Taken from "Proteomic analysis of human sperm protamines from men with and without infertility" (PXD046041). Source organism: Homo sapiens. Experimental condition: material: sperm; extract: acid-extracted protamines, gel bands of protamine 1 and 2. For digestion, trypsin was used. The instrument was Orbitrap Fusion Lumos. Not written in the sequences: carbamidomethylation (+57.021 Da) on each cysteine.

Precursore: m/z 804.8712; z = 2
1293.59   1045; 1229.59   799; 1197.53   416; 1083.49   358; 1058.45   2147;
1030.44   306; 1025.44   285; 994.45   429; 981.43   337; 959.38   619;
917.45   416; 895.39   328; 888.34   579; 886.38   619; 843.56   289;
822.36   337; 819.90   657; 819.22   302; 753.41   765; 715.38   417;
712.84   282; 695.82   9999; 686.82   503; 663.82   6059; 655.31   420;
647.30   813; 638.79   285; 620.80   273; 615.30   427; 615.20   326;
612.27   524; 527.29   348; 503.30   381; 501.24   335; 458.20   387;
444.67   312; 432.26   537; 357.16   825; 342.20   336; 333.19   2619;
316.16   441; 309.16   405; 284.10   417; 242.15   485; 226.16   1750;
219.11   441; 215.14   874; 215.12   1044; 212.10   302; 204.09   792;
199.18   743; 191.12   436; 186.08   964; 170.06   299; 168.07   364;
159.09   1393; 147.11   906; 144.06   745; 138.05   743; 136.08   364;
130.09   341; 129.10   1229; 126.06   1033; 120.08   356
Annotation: 147.11 -> y1, 333.19 -> y2, 432.26 -> y3, 503.30 -> y4, 981.43 -> y8, 1293.59 -> y11, 647.30 -> y11^2+, 695.82 -> y12^2+, 219.11 -> b2, 316.16 -> b3, 129.10 -> y1-H2O, 130.09 -> y1-NH3, 715.38 -> y6-CH4SO, 1229.59 -> y11-CH4SO, 615.30 -> y11-CH4SO^2+, 638.79 -> y11-NH3^2+, 663.82 -> y12-CH4SO^2+, 686.82 -> y12-H2O^2+, 191.12 -> a2, 309.16 -> int PPN, 612.27 -> int PPNTSD, 120.08 -> imm F, 159.09 -> imm W
Best candidate: FAPPNTSDM(+15.99)EAVWK [99%]
Modifications: oxidation on M9; Molecular formula: C72H105N17O23S; Monoisotopic mass: 1607.7290 Da; Explained intensity: 57%; Bond coverage: 7 of 13; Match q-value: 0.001; Precursor neutral mass: 1607.728 Da; Residues the ladder does not order: F1-A2, P4-T6, S7-E10